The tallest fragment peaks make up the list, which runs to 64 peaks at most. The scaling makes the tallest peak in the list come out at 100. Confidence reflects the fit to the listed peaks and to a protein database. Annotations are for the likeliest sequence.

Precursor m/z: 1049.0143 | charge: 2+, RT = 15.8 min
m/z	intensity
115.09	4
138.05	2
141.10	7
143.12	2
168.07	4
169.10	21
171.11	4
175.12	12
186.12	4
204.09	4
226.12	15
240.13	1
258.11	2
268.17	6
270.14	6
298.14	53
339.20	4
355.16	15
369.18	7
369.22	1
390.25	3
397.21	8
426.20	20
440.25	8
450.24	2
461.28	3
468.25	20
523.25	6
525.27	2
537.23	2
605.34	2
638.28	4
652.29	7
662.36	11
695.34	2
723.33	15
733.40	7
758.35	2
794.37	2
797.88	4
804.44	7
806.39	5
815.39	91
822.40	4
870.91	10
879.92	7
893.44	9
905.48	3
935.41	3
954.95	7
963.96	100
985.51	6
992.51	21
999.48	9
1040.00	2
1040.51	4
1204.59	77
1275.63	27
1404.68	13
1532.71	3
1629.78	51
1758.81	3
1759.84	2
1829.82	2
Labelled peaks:
- 175.12: y1
- 390.25: y3
- 461.28: y4
- 605.34: y6
- 662.36: y7
- 733.40: y8
- 804.44: y9
- 905.48: y10
- 992.51: y11
- 1204.59: y13
- 1275.63: y14
- 1404.68: y15
- 1532.71: y16
- 1629.78: y17
- 815.39: y17²⁺
- 1758.81: y18
- 879.92: y18²⁺
- 963.96: y20²⁺
- 999.48: y21²⁺
- 171.11: b2
- 268.17: b3
- 339.20: b4
- 468.25: b5
- 822.40: b8
- 893.44: b9
- 758.35: y16-NH3²⁺
- 806.39: y17-H2O²⁺
- 870.91: y18-H2O²⁺
- 954.95: y20-H2O²⁺
- 450.24: b5-H2O
- 143.12: a2
- 440.25: a5
- 1040.00: precursor-H2O²⁺
- 1040.51: precursor-NH3²⁺
- 141.10: internal AP-CO
- 169.10: internal AP
- 226.12: internal PQ
- 240.13: internal APA
- 258.11: internal QE
- 298.14: internal PAE
- 355.16: internal EPQ
- 369.18: internal APAE
- 426.20: internal AEPQ
- 523.25: internal PAEPQ
- 638.28: internal PQEAPD
- 652.29: internal PAEPQE
Potential peptides:
1. VAPAEPQEAPDSTAAGGSASKR 99%
Modified residues: none
Elemental formula: C86H141N27O34
Mass error: +0.3 ppm
Intensity explained: 91%
Protein: Triokinase/FMN cyclase (TKFC, Q3LXA3)
Protein positions: 352-373
Protein's organism: Homo sapiens
Observed mass: 2096.014 Da

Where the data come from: The specimen is from Homo sapiens. Digested with trypsin. Fragmentation by HCD.